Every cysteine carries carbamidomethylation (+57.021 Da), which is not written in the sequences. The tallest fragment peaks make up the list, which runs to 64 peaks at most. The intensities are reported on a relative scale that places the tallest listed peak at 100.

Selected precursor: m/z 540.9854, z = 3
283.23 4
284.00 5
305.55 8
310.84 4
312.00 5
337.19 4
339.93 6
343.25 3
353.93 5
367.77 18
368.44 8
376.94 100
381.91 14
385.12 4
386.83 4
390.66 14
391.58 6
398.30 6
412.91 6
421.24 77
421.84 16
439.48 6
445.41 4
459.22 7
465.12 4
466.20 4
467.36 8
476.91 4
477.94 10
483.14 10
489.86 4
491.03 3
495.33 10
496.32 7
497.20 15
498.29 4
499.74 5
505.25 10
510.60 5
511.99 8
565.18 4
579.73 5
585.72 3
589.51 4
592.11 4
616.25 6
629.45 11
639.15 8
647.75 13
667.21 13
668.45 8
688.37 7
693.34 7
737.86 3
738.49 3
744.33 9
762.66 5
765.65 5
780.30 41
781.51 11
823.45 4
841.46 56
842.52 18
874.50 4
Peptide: RKPDGILPN(+0.98)GLNVVK
Estimated confidence: fairly confident
Explained intensity: 41%
Cleavages seen: 7 of 14
Taxon: Saccharomyces cerevisiae
Residues the ladder does not order: R1-D4, G5-I6, G10-L11, V13-K15
Fragment assignments:
y4	459.22
y6	629.45
y7	744.33
y8	841.46
y8++	421.24
y9++	477.94
b4	497.20
b6	667.21
b7	780.30
b7++	390.66
b12++	639.15
b4 isotope	498.29
y8 isotope	842.52

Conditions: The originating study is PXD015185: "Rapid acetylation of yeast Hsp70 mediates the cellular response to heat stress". Species: Saccharomyces cerevisiae. The proteins were cleaved with trypsin. Fragment tolerance: 0.5 m/z.